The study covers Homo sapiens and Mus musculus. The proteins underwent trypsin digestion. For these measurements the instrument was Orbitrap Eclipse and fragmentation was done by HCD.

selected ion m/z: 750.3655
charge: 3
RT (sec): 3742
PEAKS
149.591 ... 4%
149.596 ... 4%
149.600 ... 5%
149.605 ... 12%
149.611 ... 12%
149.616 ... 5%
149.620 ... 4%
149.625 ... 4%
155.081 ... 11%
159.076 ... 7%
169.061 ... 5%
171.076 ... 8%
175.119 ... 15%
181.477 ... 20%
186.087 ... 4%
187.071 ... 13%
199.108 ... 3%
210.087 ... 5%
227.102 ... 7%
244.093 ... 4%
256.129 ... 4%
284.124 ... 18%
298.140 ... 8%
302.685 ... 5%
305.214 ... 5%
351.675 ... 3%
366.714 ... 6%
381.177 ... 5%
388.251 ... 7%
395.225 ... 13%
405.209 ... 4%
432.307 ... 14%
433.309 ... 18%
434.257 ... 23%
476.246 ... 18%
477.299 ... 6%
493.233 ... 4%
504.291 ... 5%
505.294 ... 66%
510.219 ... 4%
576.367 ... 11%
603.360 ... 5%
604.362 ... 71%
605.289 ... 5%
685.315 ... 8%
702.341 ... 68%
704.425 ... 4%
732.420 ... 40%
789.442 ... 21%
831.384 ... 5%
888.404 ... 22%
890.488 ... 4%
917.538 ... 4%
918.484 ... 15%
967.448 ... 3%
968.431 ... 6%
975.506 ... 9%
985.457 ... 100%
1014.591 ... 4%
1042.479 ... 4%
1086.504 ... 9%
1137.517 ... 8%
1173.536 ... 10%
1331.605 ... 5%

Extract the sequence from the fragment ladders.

With a charge of 3+, the precursor at m/z 750.3655 amounts to 2248.075 Da as a neutral molecule.

Stepping through the y ions from the C-terminus, beginning from water plus a proton (19.018):
y1 175.119: +156.101 = R
y3 405.209: +230.090 = a gap, perhaps E + T, or M + V
y4 476.246: +71.037 = A
y5 605.289: +129.043 = E
y6 702.341: +97.052 = P
y7 831.384: +129.043 = E
y8 888.404: +57.020 = G
y9 985.457: +97.053 = P
y10 1086.504: +101.047 = T
y11 1173.536: +87.032 = S
y13 1331.605: +158.069 = a gap, perhaps A + S, or G + T
Taking the last y ion from MH+ leaves 917.48 = an unread stretch

b ions read from the N-terminal end; the starting point is a proton (1.007):
b1 434.257: +433.250 = E with the terminal +304.21
b2 505.294: +71.037 = A
b3 604.362: +99.068 = V
b4 732.420: +128.058 = Q
b5 789.442: +57.022 = G
b6 918.484: +129.042 = E
b7 975.506: +57.022 = G

Given the precursor mass, the b ion at 975.506 and the y ion at 1173.536 break bonds that are 101.05 apart: T

Partial sequence: [TMTpro]-EAVQGEGTSTPGEPEA<230.090>R.

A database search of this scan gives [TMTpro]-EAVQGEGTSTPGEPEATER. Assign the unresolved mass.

230.090 = TE (calculated 230.090)
The peptide's calculated mass is 2248.078 Da.

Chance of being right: 0.99
Explained peaks:
m/z 175.119: y1
m/z 405.209: y3
m/z 476.246: y4
m/z 605.289: y5
m/z 702.341: y6
m/z 351.675: y6^2+
m/z 831.384: y7
m/z 888.404: y8
m/z 985.457: y9
m/z 493.233: y9^2+
m/z 1086.504: y10
m/z 1173.536: y11
m/z 1331.605: y13
m/z 434.257: b1
m/z 505.294: b2
m/z 604.362: b3
m/z 732.420: b4
m/z 789.442: b5
m/z 918.484: b6
m/z 975.506: b7
m/z 685.315: y6-NH3
m/z 967.448: y9-H2O
m/z 968.431: y9-NH3
m/z 477.299: a2
m/z 576.367: a3
m/z 704.425: a4
m/z 890.488: a6
m/z 155.081: PG internal
m/z 159.076: GT internal
m/z 169.061: GE-H2O internal
m/z 186.087: QG internal
m/z 187.071: GE internal
m/z 199.108: TP internal
m/z 227.102: EP internal
m/z 244.093: GEG internal
m/z 256.129: TPG internal
m/z 284.124: PGE internal
m/z 298.140: PEA internal
m/z 381.177: PGEP internal
m/z 510.219: PGEPE internal
m/z 305.214: cleaved tag